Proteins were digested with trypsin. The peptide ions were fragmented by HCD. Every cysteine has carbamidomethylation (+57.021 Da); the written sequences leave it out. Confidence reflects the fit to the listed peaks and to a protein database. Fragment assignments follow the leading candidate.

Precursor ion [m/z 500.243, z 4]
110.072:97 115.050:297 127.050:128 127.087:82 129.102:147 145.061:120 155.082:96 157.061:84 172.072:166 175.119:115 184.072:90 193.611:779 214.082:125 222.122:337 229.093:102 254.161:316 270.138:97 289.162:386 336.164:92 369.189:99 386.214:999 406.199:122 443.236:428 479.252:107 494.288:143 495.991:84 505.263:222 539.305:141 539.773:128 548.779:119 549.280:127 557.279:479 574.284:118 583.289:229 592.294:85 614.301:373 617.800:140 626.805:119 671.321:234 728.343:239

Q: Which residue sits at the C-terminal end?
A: Arginine, written R.

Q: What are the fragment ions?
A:
386.21  y4
193.61  y4++
557.28  y7
443.24  y5
289.16  y3
614.30  y8
222.12  y5++
254.16  b2
115.05  internal-GG
728.34  y10
671.32  y9
583.29  b14-H2O++
505.26  b12++
172.07  internal-GGG
539.77  b13-H2O++
127.05  internal-GS-H2O
549.28  b13++ M+1
145.06  internal-GS
548.78  b13++
626.81  b15-H2O++
175.12  y1
229.09  internal-GGGG
369.19  y4-NH3
155.08  internal-PG
336.16  y9++
592.29  b14++
495.99  precursor-NH3++++
127.09  internal-PG-CO

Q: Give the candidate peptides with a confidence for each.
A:
1. RPGPGGKAGSSGSSSGGGGGGPGGR (confidence 99%)

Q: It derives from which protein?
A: Protein PRRC2A (PRRC2A, P48634), residues 1398 to 1422.

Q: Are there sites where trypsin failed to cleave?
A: 1 altogether: after K7.